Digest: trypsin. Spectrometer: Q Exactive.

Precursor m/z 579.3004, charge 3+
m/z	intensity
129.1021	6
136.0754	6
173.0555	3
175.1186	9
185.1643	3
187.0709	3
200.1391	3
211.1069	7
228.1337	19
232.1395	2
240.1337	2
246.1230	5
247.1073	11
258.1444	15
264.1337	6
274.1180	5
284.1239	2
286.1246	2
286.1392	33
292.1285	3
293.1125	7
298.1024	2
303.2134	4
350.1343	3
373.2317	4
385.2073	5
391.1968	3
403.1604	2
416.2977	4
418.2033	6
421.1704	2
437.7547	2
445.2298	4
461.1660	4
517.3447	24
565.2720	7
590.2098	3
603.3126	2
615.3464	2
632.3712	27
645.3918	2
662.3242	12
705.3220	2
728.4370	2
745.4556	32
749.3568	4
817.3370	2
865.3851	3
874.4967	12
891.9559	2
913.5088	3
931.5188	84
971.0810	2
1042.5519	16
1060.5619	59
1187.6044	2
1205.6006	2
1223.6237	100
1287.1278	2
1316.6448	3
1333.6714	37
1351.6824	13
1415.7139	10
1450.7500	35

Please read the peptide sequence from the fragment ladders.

For precursor m/z 579.3004 and charge 3+: neutral mass 1734.879 Da.

y series, reading in from the C-terminus, initial value water plus a proton (19.018):
y1 175.1186: +156.1008 = R
y2 303.2134: +128.0948 = K
y3 416.2977: +113.0843 = L/I
y4 517.3447: +101.0470 = T
y5 632.3712: +115.0265 = D
y6 745.4556: +113.0844 = L/I
y7 874.4967: +129.0411 = E
y8 931.5188: +57.0221 = G
y9 1060.5619: +129.0431 = E
y10 1223.6237: +163.0618 = Y
y11 1351.6824: +128.0587 = Q
y12 1450.7500: +99.0676 = V
Between the last y ion and the whole peptide (MH+): 285.14 = possibly E + R, or V + W (order not shown)

b ladder, starting at 1.007 for a proton, read from the N-terminus:
b2 173.0555: +172.0482 = possibly D + G (order not shown)
b3 286.1392: +113.0837 = L/I
b4 385.2073: +99.0681 = V

What the steps support is {172.0482}LVQYEGELDTLKR; they leave the rest open. L = Leu or Ile.

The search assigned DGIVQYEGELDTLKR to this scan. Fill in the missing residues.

172.0482 Da is DG, whose residues add up to 172.048.
The whole peptide comes to 1734.879 Da, against 1734.879 measured.

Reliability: firm
Matched peaks: 175.12 y1, 303.21 y2, 416.30 y3, 517.34 y4, 632.37 y5, 745.46 y6, 373.23 y6^2+, 874.50 y7, 437.75 y7^2+, 931.52 y8, 1060.56 y9, 1223.62 y10, 1351.68 y11, 1450.75 y12, 173.06 b2, 286.14 b3, 385.21 b4, 200.14 y3-NH3^2+, 615.35 y5-NH3, 913.51 y8-H2O, 1042.55 y9-H2O, 603.31 y10-H2O^2+, 1333.67 y11-H2O, 258.14 a3, 187.07 internal-EG, 228.13 internal-VQ, 264.13 internal-QY-CO, 292.13 internal-QY, 293.11 internal-YE, 350.13 internal-YEG, 391.20 internal-VQY, 403.16 internal-QYE-H2O, 421.17 internal-QYE, 136.08 immonium Y